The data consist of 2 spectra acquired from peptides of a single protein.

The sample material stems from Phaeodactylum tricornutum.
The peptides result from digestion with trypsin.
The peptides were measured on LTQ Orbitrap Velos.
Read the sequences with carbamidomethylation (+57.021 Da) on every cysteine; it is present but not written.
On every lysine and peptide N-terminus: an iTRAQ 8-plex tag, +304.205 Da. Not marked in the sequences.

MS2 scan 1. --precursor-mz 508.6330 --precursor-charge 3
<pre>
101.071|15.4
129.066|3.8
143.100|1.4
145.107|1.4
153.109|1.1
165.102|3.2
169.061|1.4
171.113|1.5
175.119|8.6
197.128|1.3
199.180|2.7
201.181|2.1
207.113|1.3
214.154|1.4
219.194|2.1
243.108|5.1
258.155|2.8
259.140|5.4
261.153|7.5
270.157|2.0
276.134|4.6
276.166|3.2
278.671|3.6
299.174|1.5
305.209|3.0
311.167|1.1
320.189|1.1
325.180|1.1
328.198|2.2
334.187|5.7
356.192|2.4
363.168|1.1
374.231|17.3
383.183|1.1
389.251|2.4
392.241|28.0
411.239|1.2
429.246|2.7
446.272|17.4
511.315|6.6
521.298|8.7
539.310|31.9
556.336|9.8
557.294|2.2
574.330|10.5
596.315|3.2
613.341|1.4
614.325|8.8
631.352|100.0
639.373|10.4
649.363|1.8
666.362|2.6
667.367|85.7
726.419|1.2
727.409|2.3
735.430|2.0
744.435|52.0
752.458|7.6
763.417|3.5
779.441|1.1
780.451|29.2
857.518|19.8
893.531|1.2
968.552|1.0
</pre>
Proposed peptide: SFQIIGQGLTR 99%
Identified fragments:
- 175.119: y1
- 276.166: y2
- 389.251: y3
- 446.272: y4
- 574.330: y5
- 631.352: y6
- 744.435: y7
- 857.518: y8
- 392.241: b1
- 539.310: b2
- 667.367: b3
- 780.451: b4
- 893.531: b5
- 258.155: y2-18
- 259.140: y2-17
- 429.246: y4-17
- 557.294: y5-17
- 613.341: y6-18
- 614.325: y6-17
- 726.419: y7-18
- 727.409: y7-17
- 968.552: y9-17
- 521.298: b2-18
- 649.363: b3-18
- 763.417: b4-17
- 511.315: a2
- 639.373: a3
- 752.458: a4
- 171.113: int IG
- 243.108: int GQG
- 276.134: int FQ
- 356.192: int IGQG
- 101.071: Imm-Q

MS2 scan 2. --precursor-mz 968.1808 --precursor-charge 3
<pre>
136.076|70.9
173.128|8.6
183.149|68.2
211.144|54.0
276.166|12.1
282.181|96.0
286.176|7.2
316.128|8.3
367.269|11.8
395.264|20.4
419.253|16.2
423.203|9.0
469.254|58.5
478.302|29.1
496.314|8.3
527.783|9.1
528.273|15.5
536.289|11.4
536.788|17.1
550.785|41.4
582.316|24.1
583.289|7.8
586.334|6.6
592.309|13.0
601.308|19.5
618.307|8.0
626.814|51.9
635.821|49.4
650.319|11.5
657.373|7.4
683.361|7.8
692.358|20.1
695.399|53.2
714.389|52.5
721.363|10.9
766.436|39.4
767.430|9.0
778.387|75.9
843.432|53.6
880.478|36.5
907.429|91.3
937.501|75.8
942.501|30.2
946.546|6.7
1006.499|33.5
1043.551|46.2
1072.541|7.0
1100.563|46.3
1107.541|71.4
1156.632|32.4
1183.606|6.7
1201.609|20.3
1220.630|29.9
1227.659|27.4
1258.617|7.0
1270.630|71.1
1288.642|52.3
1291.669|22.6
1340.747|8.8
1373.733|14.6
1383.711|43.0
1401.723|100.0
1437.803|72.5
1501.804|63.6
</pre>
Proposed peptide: NYLANGYTSLPIAITVEGANIM(ox)TR 99%
Identified fragments:
- 276.166: y2
- 423.203: y3
- 536.289: y4
- 650.319: y5
- 721.363: y6
- 778.387: y7
- 907.429: y8
- 1006.499: y9
- 1107.541: y10
- 1220.630: y11
- 1291.669: y12
- 1501.804: y14
- 419.253: b1
- 582.316: b2
- 695.399: b3
- 766.436: b4
- 880.478: b5
- 937.501: b6
- 1100.563: b7
- 1201.609: b8
- 1288.642: b9
- 1401.723: b10
- 714.389: y7-64
- 843.432: y8-64
- 942.501: y9-64
- 1156.632: y11-64
- 1227.659: y12-64
- 1340.747: y13-64
- 1437.803: y14-64
- 1183.606: b8-18
- 1270.630: b9-18
- 1383.711: b10-18
- 1373.733: a10
- 183.149: int LP-28
- 211.144: int LP
- 282.181: int PIA
- 286.176: int AIT
- 395.264: int LPIA
- 496.314: int PIAIT
- 136.076: Imm-Y

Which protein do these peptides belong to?
Acyl-coenzyme A dehydrogenase (PHATRDRAFT_11014, B7FTR6).

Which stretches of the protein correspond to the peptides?
NYLANGYTSLPIAITVEGANIMTR (424-447), SFQIIGQGLTR (448-458).

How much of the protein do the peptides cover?
Out of 677 residues, 35; that is 5%.